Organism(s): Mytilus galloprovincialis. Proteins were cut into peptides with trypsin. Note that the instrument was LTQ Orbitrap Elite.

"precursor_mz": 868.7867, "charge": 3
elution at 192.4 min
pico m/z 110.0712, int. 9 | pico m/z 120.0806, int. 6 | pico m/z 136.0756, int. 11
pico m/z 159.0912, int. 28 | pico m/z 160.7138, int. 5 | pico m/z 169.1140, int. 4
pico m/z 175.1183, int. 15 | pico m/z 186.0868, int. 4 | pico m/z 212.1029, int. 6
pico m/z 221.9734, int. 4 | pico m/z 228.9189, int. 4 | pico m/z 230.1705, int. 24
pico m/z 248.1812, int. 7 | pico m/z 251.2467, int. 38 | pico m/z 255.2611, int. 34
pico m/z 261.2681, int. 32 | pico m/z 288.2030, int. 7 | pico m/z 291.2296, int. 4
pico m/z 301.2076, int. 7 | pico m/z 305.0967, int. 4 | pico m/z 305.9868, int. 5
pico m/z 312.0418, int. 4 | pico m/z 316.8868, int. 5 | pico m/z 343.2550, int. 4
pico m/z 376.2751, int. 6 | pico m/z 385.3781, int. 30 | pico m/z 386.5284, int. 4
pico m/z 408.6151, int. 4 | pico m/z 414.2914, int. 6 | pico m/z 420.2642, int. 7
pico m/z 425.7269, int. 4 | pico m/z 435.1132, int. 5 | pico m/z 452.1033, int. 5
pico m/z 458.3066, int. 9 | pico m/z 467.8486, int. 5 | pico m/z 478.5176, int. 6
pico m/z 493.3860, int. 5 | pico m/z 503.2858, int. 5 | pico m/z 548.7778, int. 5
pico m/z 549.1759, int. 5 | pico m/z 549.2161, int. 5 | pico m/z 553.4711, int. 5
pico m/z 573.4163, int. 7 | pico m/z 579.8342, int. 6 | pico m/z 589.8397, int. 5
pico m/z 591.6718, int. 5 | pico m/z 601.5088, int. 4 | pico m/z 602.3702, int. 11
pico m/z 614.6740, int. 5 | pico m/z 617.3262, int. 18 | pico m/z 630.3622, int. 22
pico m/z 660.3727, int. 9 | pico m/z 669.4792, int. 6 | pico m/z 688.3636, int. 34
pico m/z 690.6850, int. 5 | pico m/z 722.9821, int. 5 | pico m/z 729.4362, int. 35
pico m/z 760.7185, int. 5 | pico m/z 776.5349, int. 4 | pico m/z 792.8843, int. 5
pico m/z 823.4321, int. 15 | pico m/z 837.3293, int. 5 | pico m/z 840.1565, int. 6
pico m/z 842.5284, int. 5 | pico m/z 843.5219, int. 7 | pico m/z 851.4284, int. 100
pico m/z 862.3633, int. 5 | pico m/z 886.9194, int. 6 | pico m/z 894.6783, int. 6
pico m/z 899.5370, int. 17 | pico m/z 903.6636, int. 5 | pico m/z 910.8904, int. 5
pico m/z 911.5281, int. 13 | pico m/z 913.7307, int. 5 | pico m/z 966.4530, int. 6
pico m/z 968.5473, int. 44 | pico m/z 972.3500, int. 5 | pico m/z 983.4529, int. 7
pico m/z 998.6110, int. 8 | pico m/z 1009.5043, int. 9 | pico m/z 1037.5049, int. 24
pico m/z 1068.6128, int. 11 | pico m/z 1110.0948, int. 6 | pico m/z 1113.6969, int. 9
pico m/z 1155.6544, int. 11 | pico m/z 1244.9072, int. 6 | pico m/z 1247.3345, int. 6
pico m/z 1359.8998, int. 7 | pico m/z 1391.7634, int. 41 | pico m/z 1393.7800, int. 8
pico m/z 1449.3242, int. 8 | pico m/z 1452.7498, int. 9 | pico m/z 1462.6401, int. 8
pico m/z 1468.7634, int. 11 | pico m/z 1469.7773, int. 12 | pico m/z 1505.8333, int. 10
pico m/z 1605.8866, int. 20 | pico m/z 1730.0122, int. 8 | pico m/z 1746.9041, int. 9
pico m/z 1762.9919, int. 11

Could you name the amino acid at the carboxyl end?
R (arginine).

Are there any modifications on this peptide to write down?
Yes, as follows: a TMT 6/10/11-plex tag on the N-terminus and carbamidomethylation on C2.

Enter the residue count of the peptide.
The peptide has 21 residues.

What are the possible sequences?
[TMT6plex]-LC[Carbamidomethyl]NAYWVGQESVGPNIEGLIR (near certain)

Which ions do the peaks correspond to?
Imm-Y: 136.0756
Imm-W: 159.0912
y1: 175.1183
intact tag: 230.1705
y2: 288.2030
b1: 343.2550
y4: 458.3066
b2: 503.2858
b3: 617.3262
a4: 660.3727
b4: 688.3636
a5: 823.4321
b5: 851.4284
y8: 911.5281
y9: 968.5473
a6: 1009.5043
b6: 1037.5049
y14: 1468.7634
y14 iso1: 1469.7773
Looks chimeric with: [TMT6plex]-ALSEVIGVTLPYDK[TMT6plex]LEEIR [z=3] - b2 414.2914, b4 630.3622, b5 729.4362, b7 899.5370, b8 998.6110, y9 1391.7634